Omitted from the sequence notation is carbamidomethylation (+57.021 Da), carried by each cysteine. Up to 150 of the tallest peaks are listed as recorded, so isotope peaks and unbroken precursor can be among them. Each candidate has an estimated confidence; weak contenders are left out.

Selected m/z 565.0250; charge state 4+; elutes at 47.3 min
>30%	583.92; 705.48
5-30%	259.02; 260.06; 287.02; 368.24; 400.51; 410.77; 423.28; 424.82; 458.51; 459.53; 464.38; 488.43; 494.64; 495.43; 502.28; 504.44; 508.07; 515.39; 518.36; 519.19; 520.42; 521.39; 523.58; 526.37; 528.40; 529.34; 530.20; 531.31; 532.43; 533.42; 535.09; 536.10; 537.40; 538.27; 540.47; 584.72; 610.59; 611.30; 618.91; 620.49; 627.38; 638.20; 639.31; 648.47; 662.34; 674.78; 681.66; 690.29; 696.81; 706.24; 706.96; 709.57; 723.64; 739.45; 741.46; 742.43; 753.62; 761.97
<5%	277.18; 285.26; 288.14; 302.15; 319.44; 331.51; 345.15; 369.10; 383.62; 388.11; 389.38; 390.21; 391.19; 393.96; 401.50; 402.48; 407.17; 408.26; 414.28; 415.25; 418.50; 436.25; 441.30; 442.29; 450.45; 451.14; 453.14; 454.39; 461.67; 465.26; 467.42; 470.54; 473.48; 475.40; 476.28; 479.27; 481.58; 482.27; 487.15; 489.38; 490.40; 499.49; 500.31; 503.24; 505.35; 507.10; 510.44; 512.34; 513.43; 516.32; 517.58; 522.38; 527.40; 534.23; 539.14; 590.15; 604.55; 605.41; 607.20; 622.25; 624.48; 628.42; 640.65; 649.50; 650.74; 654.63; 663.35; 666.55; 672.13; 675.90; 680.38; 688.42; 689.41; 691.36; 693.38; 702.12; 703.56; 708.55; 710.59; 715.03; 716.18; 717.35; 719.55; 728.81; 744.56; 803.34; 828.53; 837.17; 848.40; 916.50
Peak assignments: 368.24 b6²⁺ | 423.28 y3 | 424.82 b7²⁺ | 537.40 b9-H2O²⁺ | 583.92 y9²⁺ | 638.20 b5 | 639.31 b5 iso1 | 648.47 y10²⁺ | 705.48 y11²⁺ | 761.97 y12²⁺ | 848.40 b7
Proposed sequence: AQHDWPLNEPRPETYFTR 90%
Mods: none | Monoisotopic mass: 2256.0712 Da | Precursor error: -0.1 ppm | Bond coverage: 6 of 17 | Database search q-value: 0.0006

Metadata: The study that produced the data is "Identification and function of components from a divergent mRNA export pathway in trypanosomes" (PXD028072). Sample from Trypanosoma cruzi Dm28c. Sample conditions: strain: Dm28c; genotype: wild type. The peptides result from digestion with trypsin. Instrument = LTQ Orbitrap XL ETD. Fragment masses are of low resolution, good to about 0.5 m/z.